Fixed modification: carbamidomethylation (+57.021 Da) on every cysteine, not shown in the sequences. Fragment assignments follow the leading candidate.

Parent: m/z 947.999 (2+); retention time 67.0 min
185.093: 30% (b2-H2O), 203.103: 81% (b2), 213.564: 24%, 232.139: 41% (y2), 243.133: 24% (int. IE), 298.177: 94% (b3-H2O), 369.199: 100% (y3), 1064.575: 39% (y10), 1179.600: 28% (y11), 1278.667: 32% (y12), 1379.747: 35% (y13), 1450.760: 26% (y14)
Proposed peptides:
  TTIEATVDDPGTILVHGR | probable, 90%
Molecular formula: C81H135N23O29
Theoretical neutral mass: 1893.9796 Da
Matched intensity: 96%
Bonds covered: 8 of 17
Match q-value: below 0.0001
Measured neutral mass: 1893.983 Da

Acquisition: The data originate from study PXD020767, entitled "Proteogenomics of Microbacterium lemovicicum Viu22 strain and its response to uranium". The material is from Microbacterium sp. LEw-1055. Sample conditions: strain: Viu22. Digestion enzyme: trypsin. The mass spectrometer used for acquisition was Q Exactive HF.